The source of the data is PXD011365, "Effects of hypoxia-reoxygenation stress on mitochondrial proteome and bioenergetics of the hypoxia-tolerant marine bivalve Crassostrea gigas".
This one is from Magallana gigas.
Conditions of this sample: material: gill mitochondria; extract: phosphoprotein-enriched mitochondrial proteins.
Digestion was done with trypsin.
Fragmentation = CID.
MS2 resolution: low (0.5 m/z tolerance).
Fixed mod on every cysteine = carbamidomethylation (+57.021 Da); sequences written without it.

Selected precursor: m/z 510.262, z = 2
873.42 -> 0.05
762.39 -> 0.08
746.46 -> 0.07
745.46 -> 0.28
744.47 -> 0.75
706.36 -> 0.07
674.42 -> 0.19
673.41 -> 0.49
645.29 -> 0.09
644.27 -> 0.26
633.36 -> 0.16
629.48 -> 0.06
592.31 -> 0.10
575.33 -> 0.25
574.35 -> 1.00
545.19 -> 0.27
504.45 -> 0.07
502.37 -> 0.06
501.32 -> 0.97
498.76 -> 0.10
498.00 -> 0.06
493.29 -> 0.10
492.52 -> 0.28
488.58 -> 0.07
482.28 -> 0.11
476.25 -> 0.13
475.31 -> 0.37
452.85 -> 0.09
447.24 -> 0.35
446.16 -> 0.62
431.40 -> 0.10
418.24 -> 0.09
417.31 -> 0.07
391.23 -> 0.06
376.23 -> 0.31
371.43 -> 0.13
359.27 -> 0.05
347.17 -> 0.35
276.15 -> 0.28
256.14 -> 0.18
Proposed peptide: DCAVVVTQK
Estimated probability: 99%
Other candidates: nothing close
Mods: only the fixed ones
Chemical formula: C42H74N12O15S
Theoretical neutral mass: 1018.5117 Da
Matched intensity: 74%
Bond coverage: 7 of 8
Assignments: 276.15 b2, 347.17 b3, 359.27 y3-NH3, 376.23 y3, 446.16 b4, 452.85 y8(2+), 475.31 y4, 476.25 y4 M+1, 501.32 precursor-H2O(2+), 545.19 b5, 574.35 y5, 575.33 y5 M+1, 644.27 b6, 645.29 b6 M+1, 673.41 y6, 674.42 y6 M+1, 744.47 y7, 745.46 y7 M+1, 873.42 b8